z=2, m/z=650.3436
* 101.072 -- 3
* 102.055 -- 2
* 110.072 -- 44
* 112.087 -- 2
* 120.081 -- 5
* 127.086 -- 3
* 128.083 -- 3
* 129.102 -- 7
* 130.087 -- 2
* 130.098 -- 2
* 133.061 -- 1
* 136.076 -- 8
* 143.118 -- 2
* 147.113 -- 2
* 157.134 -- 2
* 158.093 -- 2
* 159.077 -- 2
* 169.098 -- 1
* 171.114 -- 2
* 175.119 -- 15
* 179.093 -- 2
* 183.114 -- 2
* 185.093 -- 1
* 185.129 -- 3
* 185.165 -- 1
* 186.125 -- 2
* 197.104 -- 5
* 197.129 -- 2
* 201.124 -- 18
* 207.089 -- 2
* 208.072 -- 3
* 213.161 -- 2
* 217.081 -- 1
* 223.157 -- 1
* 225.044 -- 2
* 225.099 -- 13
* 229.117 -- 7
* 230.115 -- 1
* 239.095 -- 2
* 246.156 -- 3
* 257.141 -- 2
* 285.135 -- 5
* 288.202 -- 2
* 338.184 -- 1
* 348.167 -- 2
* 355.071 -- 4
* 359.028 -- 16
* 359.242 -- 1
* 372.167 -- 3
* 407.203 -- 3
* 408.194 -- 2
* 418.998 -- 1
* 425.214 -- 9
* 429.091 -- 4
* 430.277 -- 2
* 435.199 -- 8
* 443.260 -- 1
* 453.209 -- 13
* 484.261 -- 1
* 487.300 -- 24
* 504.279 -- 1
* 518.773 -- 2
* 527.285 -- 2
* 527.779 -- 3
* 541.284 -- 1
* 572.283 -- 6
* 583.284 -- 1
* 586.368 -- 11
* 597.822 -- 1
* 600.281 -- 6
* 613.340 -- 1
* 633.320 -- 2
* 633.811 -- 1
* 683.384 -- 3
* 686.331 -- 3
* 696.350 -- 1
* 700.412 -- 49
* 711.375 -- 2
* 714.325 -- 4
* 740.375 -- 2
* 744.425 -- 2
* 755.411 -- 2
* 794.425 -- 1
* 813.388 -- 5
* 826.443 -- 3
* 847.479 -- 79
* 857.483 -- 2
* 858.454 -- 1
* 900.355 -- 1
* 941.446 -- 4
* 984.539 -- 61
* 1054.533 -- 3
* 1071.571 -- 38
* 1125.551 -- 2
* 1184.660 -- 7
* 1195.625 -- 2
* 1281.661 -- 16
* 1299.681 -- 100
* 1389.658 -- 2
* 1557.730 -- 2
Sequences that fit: {"DLSHFNVGAIAR": 0.99}
Elemental formula: C57H90N18O17; Theoretical neutral mass: 1298.6731 Da; Explained intensity: 79%; Neutral mass: 1298.673 Da; Cleavage: one end was not made by the enzyme
Peak assignments: prec 1299.681, y8 847.479, y9 984.539, y7 700.412, H immonium 110.072, y10 1071.571, y5 487.300, a2 201.124, y1 175.119, b4 453.209, internal-SH 225.099, y6 586.368, a4 425.214, b4-H2O 435.199, b2 229.117, y11 1184.660, a5 572.283, b5 600.281, internal-HF 285.135, b7 813.388, internal-SH-CO 197.104, F immonium 120.081, b6 714.325, b9 941.446, y7-NH3 683.384, y2 246.156, internal-SHF 372.167, b10 1054.533, internal-AI 185.129, a6 686.331, b7++ 407.203, internal-HF-CO 257.141, internal-AI-CO 157.134, R-NH3 immonium 112.087, y10-H2O++ 527.285, internal-SH-H2O 207.089, y1-NH3 158.093, y4 430.277, y9-NH3++ 484.261, y3 359.242, internal-LSH 338.184

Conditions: Organism of origin: Enterobacter cloacae. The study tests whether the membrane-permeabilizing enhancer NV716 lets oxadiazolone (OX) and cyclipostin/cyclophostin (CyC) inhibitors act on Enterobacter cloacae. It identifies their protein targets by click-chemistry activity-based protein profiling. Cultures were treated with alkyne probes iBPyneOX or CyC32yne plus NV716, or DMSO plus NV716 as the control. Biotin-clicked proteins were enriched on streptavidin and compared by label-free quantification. Protease used: trypsin. Measured on Q Exactive Plus. Where isotope peaks gave a fragment's charge, it was converted to its singly charged m/z.